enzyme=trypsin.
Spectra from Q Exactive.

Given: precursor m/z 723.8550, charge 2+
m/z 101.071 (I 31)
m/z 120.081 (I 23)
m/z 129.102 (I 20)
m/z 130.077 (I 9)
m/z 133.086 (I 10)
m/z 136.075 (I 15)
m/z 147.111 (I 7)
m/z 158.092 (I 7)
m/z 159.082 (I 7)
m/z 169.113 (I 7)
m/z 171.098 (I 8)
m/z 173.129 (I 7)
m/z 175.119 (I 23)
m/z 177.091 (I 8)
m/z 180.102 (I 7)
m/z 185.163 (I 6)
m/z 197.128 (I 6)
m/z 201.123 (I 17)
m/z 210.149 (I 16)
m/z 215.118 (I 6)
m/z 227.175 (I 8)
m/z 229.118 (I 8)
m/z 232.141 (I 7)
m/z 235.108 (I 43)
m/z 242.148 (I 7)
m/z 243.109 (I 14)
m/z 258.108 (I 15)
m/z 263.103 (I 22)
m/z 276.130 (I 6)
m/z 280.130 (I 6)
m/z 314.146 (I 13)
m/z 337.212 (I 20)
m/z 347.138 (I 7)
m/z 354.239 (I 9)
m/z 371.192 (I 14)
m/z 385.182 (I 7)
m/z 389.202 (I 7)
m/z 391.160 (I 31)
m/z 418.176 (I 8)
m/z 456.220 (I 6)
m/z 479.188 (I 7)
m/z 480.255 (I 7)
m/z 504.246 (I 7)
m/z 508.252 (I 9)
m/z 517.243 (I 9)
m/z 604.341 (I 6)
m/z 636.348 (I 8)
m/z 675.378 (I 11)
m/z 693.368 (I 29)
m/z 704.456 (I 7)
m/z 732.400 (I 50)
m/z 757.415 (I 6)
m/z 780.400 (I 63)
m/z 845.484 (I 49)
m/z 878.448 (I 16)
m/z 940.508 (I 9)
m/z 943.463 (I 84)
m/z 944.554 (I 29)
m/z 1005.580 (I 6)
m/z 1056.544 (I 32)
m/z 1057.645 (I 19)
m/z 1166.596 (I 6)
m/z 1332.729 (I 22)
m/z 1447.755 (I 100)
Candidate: DFQLYSGGVFTGR (99%)
Modifications: none
Precursor error: +1.0 ppm
Intensity explained: 40%
Bond coverage: 9 of 12
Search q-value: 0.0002
Precursor neutral mass: 1445.695 Da
Order not shown by the fragments: D1-F2, G8-V9, F10-T11
Peaks accounted for: 175.119 y1 | 232.141 y2 | 480.255 y4 | 636.348 y6 | 693.368 y7 | 780.400 y8 | 943.463 y9 | 1056.544 y10 | 263.103 b2 | 391.160 b3 | 504.246 b4 | 158.092 y1-17 | 1166.596 y11-18 | 235.108 a2 | 101.071 imm Q | 120.081 imm F | 136.075 imm Y